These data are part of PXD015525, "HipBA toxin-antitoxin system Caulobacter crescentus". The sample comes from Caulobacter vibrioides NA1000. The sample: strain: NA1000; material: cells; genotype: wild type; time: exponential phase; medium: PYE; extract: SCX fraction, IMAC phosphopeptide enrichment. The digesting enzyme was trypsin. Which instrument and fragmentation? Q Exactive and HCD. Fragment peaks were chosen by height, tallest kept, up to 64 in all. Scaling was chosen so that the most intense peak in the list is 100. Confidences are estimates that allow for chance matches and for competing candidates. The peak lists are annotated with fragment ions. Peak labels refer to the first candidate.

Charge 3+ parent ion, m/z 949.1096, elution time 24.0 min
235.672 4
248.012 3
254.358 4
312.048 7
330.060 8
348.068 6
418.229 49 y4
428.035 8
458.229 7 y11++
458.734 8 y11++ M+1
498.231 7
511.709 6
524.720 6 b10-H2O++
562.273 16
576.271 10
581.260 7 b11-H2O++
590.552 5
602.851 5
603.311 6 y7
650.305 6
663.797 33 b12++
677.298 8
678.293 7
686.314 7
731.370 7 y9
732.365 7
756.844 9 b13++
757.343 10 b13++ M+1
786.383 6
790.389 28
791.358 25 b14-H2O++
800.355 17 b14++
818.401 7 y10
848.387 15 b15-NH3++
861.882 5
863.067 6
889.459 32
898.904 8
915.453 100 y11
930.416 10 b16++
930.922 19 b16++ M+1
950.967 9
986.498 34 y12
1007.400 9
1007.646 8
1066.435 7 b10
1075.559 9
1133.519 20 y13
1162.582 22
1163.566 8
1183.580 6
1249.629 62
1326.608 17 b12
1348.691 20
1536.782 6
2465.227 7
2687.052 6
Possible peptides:
- NNAGGHYNHTLFWSLM[Oxidation]APSGAGGAPSSK (probable, 90%)
Chemical formula: C124H181N37O39S
Theoretical neutral mass: 2844.3038 Da
Error: +1.1 ppm
Cleavages seen: 11 of 27
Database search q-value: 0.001
From protein: Superoxide dismutase (CCNA_01855, A0A0H3C8Y7)
Position in protein: 104-131
Protein's organism: Caulobacter vibrioides
Precursor neutral mass: 2844.307 Da